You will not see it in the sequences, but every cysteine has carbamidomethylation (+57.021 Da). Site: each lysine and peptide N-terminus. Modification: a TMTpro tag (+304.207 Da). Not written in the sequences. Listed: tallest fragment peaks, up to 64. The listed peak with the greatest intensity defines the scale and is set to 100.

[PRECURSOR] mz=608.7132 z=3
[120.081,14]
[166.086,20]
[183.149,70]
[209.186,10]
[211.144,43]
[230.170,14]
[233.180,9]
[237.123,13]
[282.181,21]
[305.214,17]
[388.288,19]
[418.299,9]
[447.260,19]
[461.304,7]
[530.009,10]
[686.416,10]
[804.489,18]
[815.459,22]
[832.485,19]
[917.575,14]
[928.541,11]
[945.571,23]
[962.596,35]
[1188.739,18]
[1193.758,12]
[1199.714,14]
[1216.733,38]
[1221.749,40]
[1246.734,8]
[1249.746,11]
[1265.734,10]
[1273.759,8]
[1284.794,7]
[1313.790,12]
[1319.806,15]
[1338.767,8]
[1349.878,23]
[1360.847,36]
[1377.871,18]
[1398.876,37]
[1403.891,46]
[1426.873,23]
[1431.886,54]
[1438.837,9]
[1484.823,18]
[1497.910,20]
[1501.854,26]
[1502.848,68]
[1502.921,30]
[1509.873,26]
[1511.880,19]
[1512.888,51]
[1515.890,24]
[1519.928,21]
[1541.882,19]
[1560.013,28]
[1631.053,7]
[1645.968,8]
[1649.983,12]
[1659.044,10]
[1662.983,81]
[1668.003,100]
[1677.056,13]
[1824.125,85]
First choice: LREELKPIAF
Conf.: fairly confident, 85%
Could also be: none found
Modified residues: only the fixed ones; Elemental formula: C73[13C]14H144N16[15N]4O21; Mass error: +0.6 ppm; Bond coverage: 6 of 9; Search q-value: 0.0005; Taxon: Homo sapiens; Peptide ends: one end was not made by the enzyme
Fragment annotation: 166.086 (y1) | 237.123 (y2) | 447.260 (y4) | 418.299 (b1) | 832.485 (b4) | 945.571 (b5) | 1377.871 (b6) | 1659.044 (b9) | 686.416 (b3-17) | 815.459 (b4-17) | 928.541 (b5-17) | 1360.847 (b6-17) | 804.489 (a4) | 917.575 (a5) | 1349.878 (a6) | 1631.053 (a9) | 1824.125 (precursor) | 120.081 (imm. F) | 305.214 (cleaved tag)

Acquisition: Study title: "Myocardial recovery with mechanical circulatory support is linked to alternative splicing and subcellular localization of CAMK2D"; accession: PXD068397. Sample species: Homo sapiens. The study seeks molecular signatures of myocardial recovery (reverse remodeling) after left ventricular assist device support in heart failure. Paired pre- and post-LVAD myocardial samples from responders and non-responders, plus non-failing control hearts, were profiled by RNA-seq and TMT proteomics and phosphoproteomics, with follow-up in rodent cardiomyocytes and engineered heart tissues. Enzyme used for proteolysis: trypsin. Source instrument: Q Exactive HF-X. Note that fragments of known charge are reported as if singly charged.